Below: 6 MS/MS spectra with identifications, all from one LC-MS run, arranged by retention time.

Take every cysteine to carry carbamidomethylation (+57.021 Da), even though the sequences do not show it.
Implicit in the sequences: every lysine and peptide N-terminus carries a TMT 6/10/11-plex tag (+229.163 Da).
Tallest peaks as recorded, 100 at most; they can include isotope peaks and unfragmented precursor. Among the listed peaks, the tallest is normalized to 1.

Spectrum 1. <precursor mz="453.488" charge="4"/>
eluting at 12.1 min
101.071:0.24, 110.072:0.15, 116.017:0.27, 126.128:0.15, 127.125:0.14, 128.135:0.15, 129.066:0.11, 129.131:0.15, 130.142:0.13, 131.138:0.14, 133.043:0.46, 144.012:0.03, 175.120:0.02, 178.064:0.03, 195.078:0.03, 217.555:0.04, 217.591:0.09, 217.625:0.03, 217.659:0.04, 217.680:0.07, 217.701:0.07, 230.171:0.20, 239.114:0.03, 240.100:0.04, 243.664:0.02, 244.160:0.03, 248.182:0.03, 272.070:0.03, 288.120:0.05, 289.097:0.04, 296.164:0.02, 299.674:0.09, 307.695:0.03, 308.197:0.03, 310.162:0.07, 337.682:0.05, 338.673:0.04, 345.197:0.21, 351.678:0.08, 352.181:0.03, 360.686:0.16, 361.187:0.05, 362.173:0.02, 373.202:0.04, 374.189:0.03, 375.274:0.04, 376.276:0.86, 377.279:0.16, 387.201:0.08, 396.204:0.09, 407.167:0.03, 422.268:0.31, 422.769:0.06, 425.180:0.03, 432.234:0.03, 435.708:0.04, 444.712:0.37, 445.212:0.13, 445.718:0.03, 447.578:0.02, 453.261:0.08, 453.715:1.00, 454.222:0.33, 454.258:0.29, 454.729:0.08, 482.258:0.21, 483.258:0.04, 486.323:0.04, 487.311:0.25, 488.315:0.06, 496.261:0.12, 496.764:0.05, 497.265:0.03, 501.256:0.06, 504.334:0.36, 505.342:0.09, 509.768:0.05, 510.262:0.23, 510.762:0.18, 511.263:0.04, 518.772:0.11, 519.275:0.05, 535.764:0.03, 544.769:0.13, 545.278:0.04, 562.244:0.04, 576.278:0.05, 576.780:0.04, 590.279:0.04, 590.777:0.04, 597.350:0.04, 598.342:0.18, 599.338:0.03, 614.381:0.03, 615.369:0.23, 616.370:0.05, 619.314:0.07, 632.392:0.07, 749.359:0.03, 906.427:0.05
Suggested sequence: DHHTADLCQQK, 0.99
Calculated mass: 1809.9198 Da
Explained intensity: 59%
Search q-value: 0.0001
Protein match: Protein-glutamine gamma-glutamyltransferase 2 (Tgm2, Q9WVJ6)
Stretches of unproven order: none
Peaks accounted for:
| m/z | ion |
|---|---|
| 101.071 | imm Q |
| 110.072 | imm H |
| 126.128 | tag reporter |
| 127.125 | tag reporter |
| 128.135 | tag reporter |
| 129.131 | tag reporter |
| 130.142 | tag reporter |
| 131.138 | tag reporter |
| 133.043 | imm C(cam) |
| 230.171 | cleaved tag |
| 239.114 | int HT |
| 244.160 | y2-NH3++ |
| 288.120 | int TAD |
| 289.097 | int CQ |
| 310.162 | b3++ |
| 345.197 | b1 |
| 351.678 | b4-H2O++ |
| 352.181 | b4-H2O++ isotope |
| 360.686 | b4++ |
| 361.187 | b4++ isotope |
| 376.276 | y1 |
| 377.279 | y1 isotope |
| 387.201 | b5-H2O++ |
| 396.204 | b5++ |
| 425.180 | int HTAD |
| 444.712 | b6-H2O++ |
| 445.212 | b6-H2O++ isotope |
| 445.718 | b6-H2O++ 2nd isotope |
| 482.258 | b2 |
| 483.258 | b2 isotope |
| 486.323 | y2-H2O |
| 487.311 | y2-NH3 |
| 488.315 | y2-NH3 isotope |
| 501.256 | b7-H2O++ |
| 504.334 | y2 |
| 505.342 | y2 isotope |
| 510.262 | b7++ |
| 510.762 | b7++ isotope |
| 511.263 | b7++ 2nd isotope |
| 590.279 | b8++ |
| 590.777 | b8++ isotope |
| 614.381 | y3-H2O |
| 615.369 | y3-NH3 |
| 616.370 | y3-NH3 isotope |
| 619.314 | b3 |
| 632.392 | y3 |
| 906.427 | b6 |

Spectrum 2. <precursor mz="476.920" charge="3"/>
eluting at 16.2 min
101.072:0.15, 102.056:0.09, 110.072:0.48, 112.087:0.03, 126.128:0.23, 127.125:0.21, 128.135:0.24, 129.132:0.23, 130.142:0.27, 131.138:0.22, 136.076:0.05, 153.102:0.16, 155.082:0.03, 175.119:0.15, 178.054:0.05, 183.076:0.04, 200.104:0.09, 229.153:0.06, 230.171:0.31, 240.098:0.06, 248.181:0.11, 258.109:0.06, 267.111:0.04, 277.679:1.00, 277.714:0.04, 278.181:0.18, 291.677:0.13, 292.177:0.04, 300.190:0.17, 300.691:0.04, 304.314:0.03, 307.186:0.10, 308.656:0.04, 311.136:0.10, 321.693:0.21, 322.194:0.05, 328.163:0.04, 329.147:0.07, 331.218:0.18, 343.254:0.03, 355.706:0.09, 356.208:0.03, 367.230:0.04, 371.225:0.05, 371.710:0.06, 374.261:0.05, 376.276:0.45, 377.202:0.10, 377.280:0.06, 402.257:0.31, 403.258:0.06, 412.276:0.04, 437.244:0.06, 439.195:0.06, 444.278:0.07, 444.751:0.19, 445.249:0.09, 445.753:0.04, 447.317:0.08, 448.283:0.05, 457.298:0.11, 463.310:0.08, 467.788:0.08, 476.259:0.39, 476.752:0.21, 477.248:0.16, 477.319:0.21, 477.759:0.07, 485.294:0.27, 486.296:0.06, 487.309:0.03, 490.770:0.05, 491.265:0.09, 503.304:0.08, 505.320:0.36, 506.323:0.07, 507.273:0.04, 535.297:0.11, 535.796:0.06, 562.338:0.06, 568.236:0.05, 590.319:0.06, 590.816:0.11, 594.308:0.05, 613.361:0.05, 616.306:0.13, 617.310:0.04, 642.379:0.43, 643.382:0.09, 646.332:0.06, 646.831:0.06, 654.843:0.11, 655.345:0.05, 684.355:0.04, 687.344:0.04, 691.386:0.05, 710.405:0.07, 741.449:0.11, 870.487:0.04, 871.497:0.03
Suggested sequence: FVHEAPSQER, 0.90
Calculated mass: 1427.7360 Da
Explained intensity: 26%
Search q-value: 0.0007
Protein match: Zinc finger protein (Prdm5, A0ABK0LNR1)
Stretches of unproven order: F1-H3, P6-E9
Peaks accounted for:
| m/z | ion |
|---|---|
| 101.072 | imm Q |
| 102.056 | imm E |
| 110.072 | imm H |
| 112.087 | imm R-NH3 |
| 126.128 | tag reporter |
| 127.125 | tag reporter |
| 128.135 | tag reporter |
| 129.132 | tag reporter |
| 130.142 | tag reporter |
| 131.138 | tag reporter |
| 175.119 | y1 |
| 230.171 | cleaved tag |
| 307.186 | b3++ |
| 308.656 | y5++ |
| 371.710 | b4++ |
| 613.361 | b3 |
| 616.306 | y5 |
| 617.310 | y5 isotope |
| 687.344 | y6 |

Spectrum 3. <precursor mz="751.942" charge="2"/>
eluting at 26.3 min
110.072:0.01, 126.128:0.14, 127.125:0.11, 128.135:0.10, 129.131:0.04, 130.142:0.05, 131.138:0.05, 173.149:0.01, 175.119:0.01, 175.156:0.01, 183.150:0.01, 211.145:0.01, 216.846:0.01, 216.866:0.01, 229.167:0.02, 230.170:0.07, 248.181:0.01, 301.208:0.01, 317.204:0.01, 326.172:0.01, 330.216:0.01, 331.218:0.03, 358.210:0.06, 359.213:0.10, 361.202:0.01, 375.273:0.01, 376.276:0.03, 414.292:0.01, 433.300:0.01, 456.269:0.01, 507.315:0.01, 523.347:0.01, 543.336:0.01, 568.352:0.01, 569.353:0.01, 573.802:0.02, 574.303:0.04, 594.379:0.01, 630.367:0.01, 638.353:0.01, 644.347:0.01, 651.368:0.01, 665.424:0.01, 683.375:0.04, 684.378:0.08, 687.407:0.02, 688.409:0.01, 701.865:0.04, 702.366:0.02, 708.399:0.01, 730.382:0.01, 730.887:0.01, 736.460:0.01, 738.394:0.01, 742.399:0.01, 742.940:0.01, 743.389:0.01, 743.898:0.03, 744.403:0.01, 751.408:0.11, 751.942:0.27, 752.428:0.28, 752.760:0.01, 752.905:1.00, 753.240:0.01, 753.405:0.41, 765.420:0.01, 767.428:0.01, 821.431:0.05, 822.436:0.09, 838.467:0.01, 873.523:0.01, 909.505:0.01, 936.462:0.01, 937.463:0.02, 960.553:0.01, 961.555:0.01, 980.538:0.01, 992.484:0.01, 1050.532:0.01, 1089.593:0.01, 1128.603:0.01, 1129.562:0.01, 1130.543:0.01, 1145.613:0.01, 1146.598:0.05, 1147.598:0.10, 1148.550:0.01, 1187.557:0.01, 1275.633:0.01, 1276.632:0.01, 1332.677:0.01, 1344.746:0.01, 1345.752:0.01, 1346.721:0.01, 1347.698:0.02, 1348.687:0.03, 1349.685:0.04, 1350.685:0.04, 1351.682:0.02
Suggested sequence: ALESHAAAFK, 0.90
Calculated mass: 1501.8659 Da
Explained intensity: 24%
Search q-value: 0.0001
Protein match: Mannosyl-oligosaccharide glucosidase (Mogs, O88941)
Stretches of unproven order: none
Peaks accounted for:
| m/z | ion |
|---|---|
| 110.072 | imm H |
| 126.128 | tag reporter |
| 127.125 | tag reporter |
| 128.135 | tag reporter |
| 129.131 | tag reporter |
| 130.142 | tag reporter |
| 131.138 | tag reporter |
| 230.170 | cleaved tag |
| 301.208 | b1 |
| 376.276 | y1 |
| 414.292 | b2 |
| 523.347 | y2 |
| 543.336 | b3 |
| 594.379 | y3 |
| 630.367 | b4 |
| 665.424 | y4 |
| 736.460 | y5 |
| 742.940 | parent-H2O++ |
| 751.942 | parent++ |
| 767.428 | b5 |
| 838.467 | b6 |
| 873.523 | y6 |
| 909.505 | b7 |
| 960.553 | y7 |
| 961.555 | y7 isotope |
| 980.538 | b8 |
| 1089.593 | y8 |

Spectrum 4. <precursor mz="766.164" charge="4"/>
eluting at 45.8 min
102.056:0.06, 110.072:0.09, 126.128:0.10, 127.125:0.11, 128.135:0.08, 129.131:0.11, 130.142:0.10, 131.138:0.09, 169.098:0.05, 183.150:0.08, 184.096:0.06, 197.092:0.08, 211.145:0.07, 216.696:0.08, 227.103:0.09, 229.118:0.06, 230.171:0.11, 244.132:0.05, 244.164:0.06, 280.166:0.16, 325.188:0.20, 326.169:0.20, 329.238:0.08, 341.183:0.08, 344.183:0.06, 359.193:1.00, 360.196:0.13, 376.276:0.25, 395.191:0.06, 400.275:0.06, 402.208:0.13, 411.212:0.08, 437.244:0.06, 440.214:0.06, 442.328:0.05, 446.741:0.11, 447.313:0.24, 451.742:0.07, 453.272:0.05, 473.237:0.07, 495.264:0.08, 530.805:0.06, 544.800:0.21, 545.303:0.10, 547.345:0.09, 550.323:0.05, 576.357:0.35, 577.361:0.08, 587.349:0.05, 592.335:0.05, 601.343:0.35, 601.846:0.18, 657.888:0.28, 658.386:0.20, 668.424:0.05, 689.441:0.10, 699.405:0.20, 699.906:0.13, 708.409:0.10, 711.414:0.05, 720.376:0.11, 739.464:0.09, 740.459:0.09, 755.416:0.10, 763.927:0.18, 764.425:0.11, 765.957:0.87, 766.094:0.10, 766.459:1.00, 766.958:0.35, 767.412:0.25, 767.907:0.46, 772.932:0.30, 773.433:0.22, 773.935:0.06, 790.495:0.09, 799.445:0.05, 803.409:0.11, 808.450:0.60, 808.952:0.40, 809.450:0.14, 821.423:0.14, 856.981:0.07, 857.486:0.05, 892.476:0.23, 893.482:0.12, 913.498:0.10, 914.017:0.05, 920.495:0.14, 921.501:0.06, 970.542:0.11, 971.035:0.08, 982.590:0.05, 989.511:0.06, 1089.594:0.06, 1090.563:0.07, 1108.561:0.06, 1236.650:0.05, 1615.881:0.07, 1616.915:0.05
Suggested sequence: SSTSQTVSTPAPEPIIESTETIEAK, 0.99
Calculated mass: 3060.6120 Da
Explained intensity: 20%
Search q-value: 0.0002
Protein match: Nucleoprotein TPR (Tpr, F1MA98)
Stretches of unproven order: S1-Q5, S8-T9, P10-I16, E17-E20
Peaks accounted for:
| m/z | ion |
|---|---|
| 102.056 | imm E |
| 126.128 | tag reporter |
| 127.125 | tag reporter |
| 128.135 | tag reporter |
| 129.131 | tag reporter |
| 130.142 | tag reporter |
| 131.138 | tag reporter |
| 230.171 | cleaved tag |
| 280.166 | y3-NH3++ |
| 376.276 | y1 |
| 447.313 | y2 |
| 576.357 | y3 |
| 577.361 | y3 isotope |
| 689.441 | y4 |
| 720.376 | b5 |
| 790.495 | y5 |
| 803.409 | b6-H2O |
| 821.423 | b6 |
| 920.495 | b7 |
| 921.501 | b7 isotope |
| 989.511 | b8-H2O |
| 1089.594 | y8-H2O |
| 1090.563 | b9-H2O |
| 1108.561 | b9 |
| 1236.650 | y9 |

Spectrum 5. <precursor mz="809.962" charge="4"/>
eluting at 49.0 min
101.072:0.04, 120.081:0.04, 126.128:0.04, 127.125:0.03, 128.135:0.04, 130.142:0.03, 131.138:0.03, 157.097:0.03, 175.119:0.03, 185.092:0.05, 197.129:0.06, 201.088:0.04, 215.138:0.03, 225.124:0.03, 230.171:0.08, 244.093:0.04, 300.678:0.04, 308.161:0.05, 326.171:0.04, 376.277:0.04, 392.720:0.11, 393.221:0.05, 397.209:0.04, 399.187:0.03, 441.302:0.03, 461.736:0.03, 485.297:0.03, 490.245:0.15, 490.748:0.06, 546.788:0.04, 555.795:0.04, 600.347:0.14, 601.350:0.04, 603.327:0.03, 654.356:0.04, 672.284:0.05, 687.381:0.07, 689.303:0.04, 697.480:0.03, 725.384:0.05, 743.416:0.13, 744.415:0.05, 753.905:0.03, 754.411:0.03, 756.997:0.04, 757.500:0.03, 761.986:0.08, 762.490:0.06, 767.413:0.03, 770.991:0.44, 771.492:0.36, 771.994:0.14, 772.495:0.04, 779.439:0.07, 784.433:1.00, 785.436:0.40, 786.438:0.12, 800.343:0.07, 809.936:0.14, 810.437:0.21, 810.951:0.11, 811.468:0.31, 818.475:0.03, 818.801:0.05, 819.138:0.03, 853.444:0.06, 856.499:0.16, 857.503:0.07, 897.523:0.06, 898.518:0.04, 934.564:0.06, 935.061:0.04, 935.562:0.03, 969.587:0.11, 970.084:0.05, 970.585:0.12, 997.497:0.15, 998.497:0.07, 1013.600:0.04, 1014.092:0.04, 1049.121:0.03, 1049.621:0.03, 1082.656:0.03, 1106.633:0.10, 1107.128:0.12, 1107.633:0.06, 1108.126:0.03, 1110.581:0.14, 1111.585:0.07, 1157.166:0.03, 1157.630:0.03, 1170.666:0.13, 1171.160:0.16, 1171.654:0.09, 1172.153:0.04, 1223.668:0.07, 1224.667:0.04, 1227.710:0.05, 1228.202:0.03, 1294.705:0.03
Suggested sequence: EVLGDLLLTKPTEASADQLPSPSQLR, 0.99
Calculated mass: 3235.8070 Da
Explained intensity: 66%
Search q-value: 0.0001
Protein match: 1-phosphatidylinositol 4,5-bisphosphate phosphodiesterase gamma-2 (Plcg2, P24135)
Stretches of unproven order: E1-D5, T9-K10, P11-E13, A14-S15, P22-L25
Peaks accounted for:
| m/z | ion |
|---|---|
| 101.072 | imm Q |
| 126.128 | tag reporter |
| 127.125 | tag reporter |
| 128.135 | tag reporter |
| 130.142 | tag reporter |
| 131.138 | tag reporter |
| 157.097 | int PS-CO |
| 175.119 | y1 |
| 185.092 | int PS |
| 197.129 | int LT-H2O |
| 201.088 | int EA |
| 215.138 | int LT |
| 230.171 | cleaved tag |
| 244.093 | int DQ |
| 300.678 | y5++ |
| 392.720 | y7++ |
| 393.221 | y7++ isotope |
| 399.187 | int PTEA |
| 600.347 | y5 |
| 601.350 | y5 isotope |
| 687.381 | y6 |
| 743.416 | b5 |
| 744.415 | b5 isotope |
| 761.986 | b10-H2O++ |
| 762.490 | b10-H2O++ isotope |
| 767.413 | y7-NH3 |
| 770.991 | b10++ |
| 771.492 | b10++ isotope |
| 771.994 | b10++ 2nd isotope |
| 772.495 | b10++ 3rd isotope |
| 784.433 | y7 |
| 785.436 | y7 isotope |
| 786.438 | y7 2nd isotope |
| 856.499 | b6 |
| 857.503 | b6 isotope |
| 897.523 | y8 |
| 898.518 | y8 isotope |
| 934.564 | b13++ |
| 935.061 | b13++ isotope |
| 935.562 | b13++ 2nd isotope |
| 969.587 | b7 |
| 970.585 | b7 isotope |
| 1013.600 | b15++ |
| 1014.092 | b15++ isotope |
| 1049.121 | b16++ |
| 1049.621 | b16++ isotope |
| 1082.656 | b8 |
| 1106.633 | b17++ |
| 1107.128 | b17++ isotope |
| 1107.633 | b17++ 2nd isotope |
| 1108.126 | b17++ 3rd isotope |
| 1170.666 | b18++ |
| 1171.160 | b18++ isotope |
| 1171.654 | b18++ 2nd isotope |
| 1172.153 | b18++ 3rd isotope |

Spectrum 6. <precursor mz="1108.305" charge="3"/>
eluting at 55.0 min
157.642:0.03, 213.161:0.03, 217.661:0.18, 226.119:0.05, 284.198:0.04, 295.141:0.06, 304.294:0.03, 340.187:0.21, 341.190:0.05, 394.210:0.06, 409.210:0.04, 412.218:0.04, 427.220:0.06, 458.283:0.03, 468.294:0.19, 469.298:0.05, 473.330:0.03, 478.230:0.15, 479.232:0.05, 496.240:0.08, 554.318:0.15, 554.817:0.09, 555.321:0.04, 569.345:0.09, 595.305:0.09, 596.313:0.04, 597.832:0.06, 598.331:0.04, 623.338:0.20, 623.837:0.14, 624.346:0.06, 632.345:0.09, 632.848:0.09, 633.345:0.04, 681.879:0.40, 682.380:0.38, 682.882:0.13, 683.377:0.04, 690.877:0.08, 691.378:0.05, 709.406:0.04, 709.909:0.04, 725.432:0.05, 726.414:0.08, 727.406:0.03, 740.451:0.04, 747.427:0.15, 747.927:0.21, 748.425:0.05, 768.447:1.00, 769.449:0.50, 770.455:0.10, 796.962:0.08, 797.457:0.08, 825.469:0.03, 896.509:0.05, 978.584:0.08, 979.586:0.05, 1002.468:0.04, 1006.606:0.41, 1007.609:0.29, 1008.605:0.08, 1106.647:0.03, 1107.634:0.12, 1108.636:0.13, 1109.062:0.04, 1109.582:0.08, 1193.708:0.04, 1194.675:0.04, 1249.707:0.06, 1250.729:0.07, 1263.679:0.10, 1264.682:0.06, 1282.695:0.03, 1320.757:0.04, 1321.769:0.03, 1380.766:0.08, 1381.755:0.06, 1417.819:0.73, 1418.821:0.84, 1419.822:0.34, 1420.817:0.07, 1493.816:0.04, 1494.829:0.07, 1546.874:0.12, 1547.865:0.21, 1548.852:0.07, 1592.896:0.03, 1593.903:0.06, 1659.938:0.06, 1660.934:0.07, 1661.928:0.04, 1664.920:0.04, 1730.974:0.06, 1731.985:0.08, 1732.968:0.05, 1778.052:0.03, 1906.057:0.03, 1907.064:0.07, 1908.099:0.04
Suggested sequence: VEGGPVPLESSVLVAIEPAGSVPALGVTPPVR, 0.99
Calculated mass: 3321.8751 Da
Explained intensity: 64%
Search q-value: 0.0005
Protein match: Heparan sulfate proteoglycan 2 (Hspg2, F1LTJ5)
Stretches of unproven order: V1-E2, G3-V6, P7-L8, E9-S10, S11-V12, G20-V22, P23-L25, G26-V27, P29-R32
Peaks accounted for:
| m/z | ion |
|---|---|
| 213.161 | int VL |
| 226.119 | int PAG |
| 284.198 | int LVA |
| 340.187 | int PLE |
| 341.190 | int PLE isotope |
| 412.218 | int PAGSV |
| 427.220 | int PLES |
| 458.283 | b2 |
| 468.294 | y4 |
| 469.298 | y4 isotope |
| 554.318 | b4-H2O |
| 555.321 | b4-H2O isotope |
| 569.345 | y5 |
| 623.338 | int PVPLES |
| 624.346 | int PVPLES isotope |
| 709.406 | y15++ |
| 709.909 | y15++ isotope |
| 725.432 | y7 |
| 740.451 | a6 |
| 768.447 | b6 |
| 769.449 | b6 isotope |
| 770.455 | b6 2nd isotope |
| 978.584 | b8 |
| 979.586 | b8 isotope |
| 1006.606 | y10 |
| 1007.609 | y10 isotope |
| 1008.605 | y10 2nd isotope |
| 1194.675 | b10 |
| 1249.707 | y13 |
| 1263.679 | b11-H2O |
| 1264.682 | b11-H2O isotope |
| 1320.757 | y14 |
| 1321.769 | y14 isotope |
| 1380.766 | b12 |
| 1417.819 | y15 |
| 1418.821 | y15 isotope |
| 1419.822 | y15 2nd isotope |
| 1420.817 | y15 3rd isotope |
| 1493.816 | b13 |
| 1494.829 | b13 isotope |
| 1546.874 | y16 |
| 1547.865 | y16 isotope |
| 1592.896 | b14 |
| 1593.903 | b14 isotope |
| 1659.938 | y17 |
| 1660.934 | y17 isotope |
| 1661.928 | y17 2nd isotope |
| 1730.974 | y18 |
| 1731.985 | y18 isotope |
| 1906.057 | b17 |
| 1907.064 | b17 isotope |

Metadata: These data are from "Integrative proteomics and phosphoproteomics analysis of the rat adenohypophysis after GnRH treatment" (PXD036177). Biological source: Rattus norvegicus. Recorded for this sample: material: adenohypophysis; multiplexed conditions: negative control and GnRH (gonadorelin) treated. Enzyme: trypsin. The peptide ions were fragmented by HCD; the mass spectrometer was Q Exactive HF.